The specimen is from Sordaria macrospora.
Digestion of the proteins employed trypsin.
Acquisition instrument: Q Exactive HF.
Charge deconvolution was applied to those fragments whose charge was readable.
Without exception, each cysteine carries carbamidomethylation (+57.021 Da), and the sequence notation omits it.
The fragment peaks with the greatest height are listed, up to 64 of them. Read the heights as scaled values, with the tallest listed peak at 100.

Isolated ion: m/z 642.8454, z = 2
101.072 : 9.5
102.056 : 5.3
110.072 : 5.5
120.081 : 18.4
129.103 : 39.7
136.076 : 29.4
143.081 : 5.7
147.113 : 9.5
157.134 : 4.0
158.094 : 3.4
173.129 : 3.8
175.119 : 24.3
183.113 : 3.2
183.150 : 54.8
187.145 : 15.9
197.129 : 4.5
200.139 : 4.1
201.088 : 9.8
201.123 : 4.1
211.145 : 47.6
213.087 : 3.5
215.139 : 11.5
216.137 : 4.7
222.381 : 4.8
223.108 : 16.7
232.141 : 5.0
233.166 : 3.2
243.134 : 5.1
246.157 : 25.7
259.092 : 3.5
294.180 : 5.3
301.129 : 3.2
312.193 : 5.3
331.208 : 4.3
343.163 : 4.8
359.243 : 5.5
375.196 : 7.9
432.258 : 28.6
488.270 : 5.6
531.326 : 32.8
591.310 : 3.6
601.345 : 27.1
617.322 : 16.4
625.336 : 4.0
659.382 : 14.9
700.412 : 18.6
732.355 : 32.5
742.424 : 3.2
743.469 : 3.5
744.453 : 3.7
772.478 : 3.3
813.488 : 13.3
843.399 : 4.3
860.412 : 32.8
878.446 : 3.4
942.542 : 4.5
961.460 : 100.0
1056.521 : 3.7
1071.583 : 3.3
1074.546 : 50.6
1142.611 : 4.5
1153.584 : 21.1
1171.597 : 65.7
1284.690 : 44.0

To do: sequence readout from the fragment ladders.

For precursor m/z 642.8454 and charge 2+: neutral mass 1283.676 Da.

From a start of water plus a proton (19.018), the y ions read from the C-terminal end:
y1 175.119: +156.101 = R
y2 246.157: +71.038 = A
y3 375.196: +129.039 = E
y5 617.322: +242.126 = maybe E + L/I, or K + N; order not shown
y6 732.355: +115.033 = D
y7 860.412: +128.057 = Q
y8 961.460: +101.048 = T
y9 1074.546: +113.086 = L/I
y10 1171.597: +97.051 = P
End of the y ladder to MH+: 113.09 = L/I

Partial sequence: LPLTQD[242.126 Da]EAR. Mass does not tell L from I, so L stands for either.

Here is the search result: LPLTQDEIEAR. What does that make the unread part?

242.126 Da is EI, whose residues add up to 242.127.
Its calculated mass is 1283.672 Da, and the precursor gives 1283.676.

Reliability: 0.99
Marked peaks: 101.07 imm(Q); 102.06 imm(E); 158.09 y1-NH3+; 175.12 y1+; 183.15 a2+; 187.15 int(LT-CO); 197.13 int(LT-H2O); 201.09 int(EA); 211.15 b2+; 215.14 int(LT); 243.13 int(EI); 246.16 y2+; 294.18 int(PLT-H2O); 312.19 int(PLT); 375.20 y3+; 617.32 y5+; 732.36 y6+; 860.41 y7+; 961.46 y8+; 1074.55 y9+; 1153.58 y10-H2O+; 1171.60 y10+; 1284.69 prec+